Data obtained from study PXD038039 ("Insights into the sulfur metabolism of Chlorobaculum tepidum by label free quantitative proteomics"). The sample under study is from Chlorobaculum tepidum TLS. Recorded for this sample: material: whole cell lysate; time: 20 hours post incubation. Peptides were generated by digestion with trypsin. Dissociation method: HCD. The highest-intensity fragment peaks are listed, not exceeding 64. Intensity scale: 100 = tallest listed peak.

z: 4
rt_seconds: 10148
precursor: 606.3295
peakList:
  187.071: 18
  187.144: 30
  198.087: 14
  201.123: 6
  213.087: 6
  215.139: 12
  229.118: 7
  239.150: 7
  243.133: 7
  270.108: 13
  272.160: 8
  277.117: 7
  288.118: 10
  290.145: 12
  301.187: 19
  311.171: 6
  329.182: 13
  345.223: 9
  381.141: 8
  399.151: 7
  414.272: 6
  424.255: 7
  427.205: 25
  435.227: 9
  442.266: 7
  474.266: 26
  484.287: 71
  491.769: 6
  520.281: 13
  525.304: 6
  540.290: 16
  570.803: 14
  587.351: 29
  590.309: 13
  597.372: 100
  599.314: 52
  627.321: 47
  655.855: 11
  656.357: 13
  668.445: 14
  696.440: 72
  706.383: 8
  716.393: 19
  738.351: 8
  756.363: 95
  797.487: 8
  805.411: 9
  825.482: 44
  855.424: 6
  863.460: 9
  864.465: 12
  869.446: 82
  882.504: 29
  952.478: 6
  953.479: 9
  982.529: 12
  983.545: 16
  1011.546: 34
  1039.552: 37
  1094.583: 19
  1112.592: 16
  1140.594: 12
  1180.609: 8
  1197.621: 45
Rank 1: VRLDIVEGETLGTGLIESLHDR
Estimated probability: 0.99
Mods: none; Formula: C104H176N30O36; Theoretical neutral mass: 2421.2864 Da; Precursor mass error: +1.0 ppm; Explained intensity: 83%; Taxon: Chlorobaculum tepidum; Residues the ladder does not order: V1-D4, D21-R22
Matched peaks: 187.071 -> internal EG; 187.144 -> internal TL-CO; 201.123 -> internal SL; 215.139 -> internal TL; 229.118 -> internal LD; 239.150 -> b2-NH3; 243.133 -> internal IE; 270.108 -> internal GET-H2O; 272.160 -> internal TLG; 288.118 -> internal GET; 290.145 -> y2; 329.182 -> internal LGTG; 427.205 -> y3; 435.227 -> y7^2; 484.287 -> b4; 491.769 -> y8^2; 520.281 -> y9^2; 540.290 -> y4; 570.803 -> y10^2; 590.309 -> y11-H2O^2; 597.372 -> b5; 599.314 -> y11^2; 627.321 -> y5; 655.855 -> y12^2; 656.357 -> y12^2 M+1; 668.445 -> a6; 696.440 -> b6; 706.383 -> y13^2; 738.351 -> y6-H2O; 756.363 -> y6; 797.487 -> a7; 825.482 -> b7; 855.424 -> y16-NH3^2; 869.446 -> y7; 882.504 -> b8; 982.529 -> y8; 983.545 -> a9; 1011.546 -> b9; 1039.552 -> y9; 1094.583 -> b10-H2O; 1112.592 -> b10; 1140.594 -> y10; 1197.621 -> y11
Probable co-eluting peptide: VSKLDFDFFELEVAR [z=3] - 345.223 -> y3; 474.266 -> y4; 587.351 -> y5; 716.393 -> y6; 805.411 -> b7; 863.460 -> y7; 952.478 -> b8